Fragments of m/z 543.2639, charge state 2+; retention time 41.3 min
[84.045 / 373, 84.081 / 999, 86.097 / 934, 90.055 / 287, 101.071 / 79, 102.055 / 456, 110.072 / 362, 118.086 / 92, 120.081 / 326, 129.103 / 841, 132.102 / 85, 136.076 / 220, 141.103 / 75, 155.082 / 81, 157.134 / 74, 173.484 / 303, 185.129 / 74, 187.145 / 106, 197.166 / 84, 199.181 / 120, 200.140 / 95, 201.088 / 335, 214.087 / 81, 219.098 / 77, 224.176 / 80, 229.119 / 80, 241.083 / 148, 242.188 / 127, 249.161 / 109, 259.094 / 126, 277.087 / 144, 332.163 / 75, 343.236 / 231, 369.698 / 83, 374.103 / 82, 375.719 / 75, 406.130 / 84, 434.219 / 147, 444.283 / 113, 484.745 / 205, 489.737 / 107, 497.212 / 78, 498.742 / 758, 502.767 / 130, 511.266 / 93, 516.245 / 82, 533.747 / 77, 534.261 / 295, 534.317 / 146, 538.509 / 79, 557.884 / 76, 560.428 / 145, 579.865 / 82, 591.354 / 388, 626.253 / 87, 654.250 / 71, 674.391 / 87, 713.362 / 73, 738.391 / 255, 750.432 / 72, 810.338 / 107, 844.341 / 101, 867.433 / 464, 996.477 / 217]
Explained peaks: 90.055 (y1+), 219.098 (y2+), 844.341 (y7+), 242.188 (b2+), 343.236 (b3+), 444.283 (b4+), 591.354 (b5+), 738.391 (b6+), 369.698 (b6++), 867.433 (b7+), 434.219 (b7++), 996.477 (b8+), 498.742 (b8++), 201.088 (y2-H2O+), 224.176 (b2-H2O+), 674.391 (b6-CH4SO+), 489.737 (b8-H2O++), 511.266 (precursor-CH4SO++), 534.261 (precursor-H2O++), 241.083 (internal EE-H2O), 259.094 (internal EE), 277.087 (internal M(+15.99)E), 406.130 (internal M(+15.99)EE), 497.212 (internal TTFM(+15.99)), 84.045 (imm. E-H2O), 84.081 (imm. K-NH3), 86.097 (imm. L/I), 102.055 (imm. E), 120.081 (imm. F)
Proposed peptide: KLTTFM(+15.99)EEA - very strong, 99%
PTMs: oxidation on M6; Precursor mass error: +2.0 ppm; Explained intensity: 63%; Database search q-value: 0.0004; From protein: CBP80/20-dependent translation initiation factor (CTIF, O43310); Taxon: Homo sapiens; Order not shown by the fragments: K1-L2

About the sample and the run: The sample analysed here came from Homo sapiens. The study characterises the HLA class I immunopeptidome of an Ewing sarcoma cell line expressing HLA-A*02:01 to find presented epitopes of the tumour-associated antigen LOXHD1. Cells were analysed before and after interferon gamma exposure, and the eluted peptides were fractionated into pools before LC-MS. Conditions of this sample: run type: fraction series; strain: SK-N-MC expressing HLA-A*02:01; material: cells; health: Ewing sarcoma; treatment: interferon gamma; dose: 100 IU/mL; time: 24 h; extract: HLA class I peptides (bb7.2 immunoprecipitation); fraction: 10. The peptides were analyzed without enzymatic digestion. Spectra from Orbitrap Fusion, fragmentation method HCD.